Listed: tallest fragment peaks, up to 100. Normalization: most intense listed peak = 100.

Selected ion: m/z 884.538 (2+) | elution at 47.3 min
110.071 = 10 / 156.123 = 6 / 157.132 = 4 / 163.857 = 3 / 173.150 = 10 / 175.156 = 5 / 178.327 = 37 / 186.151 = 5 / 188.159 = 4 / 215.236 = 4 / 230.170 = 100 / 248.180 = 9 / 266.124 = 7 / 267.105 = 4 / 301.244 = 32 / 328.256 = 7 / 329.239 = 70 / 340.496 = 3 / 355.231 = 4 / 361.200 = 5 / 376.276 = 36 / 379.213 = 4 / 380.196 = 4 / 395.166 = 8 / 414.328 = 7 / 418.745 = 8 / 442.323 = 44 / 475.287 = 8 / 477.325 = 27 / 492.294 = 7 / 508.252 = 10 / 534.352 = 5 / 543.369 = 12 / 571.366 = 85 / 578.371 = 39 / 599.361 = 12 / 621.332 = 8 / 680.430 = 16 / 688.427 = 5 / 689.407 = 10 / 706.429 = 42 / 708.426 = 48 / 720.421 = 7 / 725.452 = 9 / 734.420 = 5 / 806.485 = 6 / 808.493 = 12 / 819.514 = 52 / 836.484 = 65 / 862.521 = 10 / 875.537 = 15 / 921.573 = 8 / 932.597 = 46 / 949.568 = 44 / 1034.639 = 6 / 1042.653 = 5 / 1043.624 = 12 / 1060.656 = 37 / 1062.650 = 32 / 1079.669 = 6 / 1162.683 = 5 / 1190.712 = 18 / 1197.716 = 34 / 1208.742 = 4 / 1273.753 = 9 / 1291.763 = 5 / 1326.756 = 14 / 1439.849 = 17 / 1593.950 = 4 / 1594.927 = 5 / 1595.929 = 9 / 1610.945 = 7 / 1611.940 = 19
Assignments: 376.276 -> y1 +K[+229.1629]; 477.325 -> y2 +T; 578.371 -> y3 +T; 706.429 -> y4 +Q; 819.514 -> y5 +L; 932.597 -> y6 +L; 1060.656 -> y7 +Q; 1197.716 -> y8 +H; 599.361 -> y8^2+; 1326.756 -> y9 +E; 1439.849 -> y10 +L; 720.421 -> y10^2+; 329.239 -> b1 +[+229.1629]-V; 442.323 -> b2 +L; 571.366 -> b3 +E; 708.426 -> b4 +H; 836.484 -> b5 +Q; 418.745 -> b5^2+; 949.568 -> b6 +L; 475.287 -> b6^2+; 1062.650 -> b7 +L; 1190.712 -> b8 +Q; 1291.763 -> b9 +T; 689.407 -> y4-NH3; 1042.653 -> y7-H2O; 1043.624 -> y7-NH3; 1273.753 -> b9-H2O; 301.244 -> a1; 414.328 -> a2; 543.369 -> a3; 680.430 -> a4; 808.493 -> a5; 921.573 -> a6; 875.537 -> precursor-H2O^2+; 266.124 -> int HQ; 355.231 -> int QLL; 380.196 -> int LEH; 395.166 -> int EHQ; 492.294 -> int HQLL; 508.252 -> int LEHQ; 110.071 -> immonium H; 230.170 -> tag ion
Sequence: [+229.1629]-VLEHQLLQTTK[+229.1629]
Estimated confidence: 0.99
Not ruled out: none found
Mods: a TMT 6/10/11-plex tag on the N-terminus and a TMT 6/10/11-plex tag on K11 | Formula: C74[13C]8H140N18[15N]2O22 | Theoretical neutral mass: 1767.0660 Da | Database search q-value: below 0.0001 | Protein: Thioredoxin domain-containing protein 9 (TXNDC9, O14530) | Organism: Homo sapiens

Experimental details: The material is from Homo sapiens. The study tests whether reduced nicotinamide mononucleotide (NMNH) raises NAD+ and NADH more strongly than NMN and how it affects glycolysis, the TCA cycle and cell growth. Proteomics of human cultured cells treated with NMNH or control used TMT sixplex labelling, so each run holds a mix of conditions, apparently split into HPLC fractions. Proteins were subjected to digestion with trypsin. Spectra were acquired by HCD fragmentation; the instrument was Orbitrap Fusion Lumos.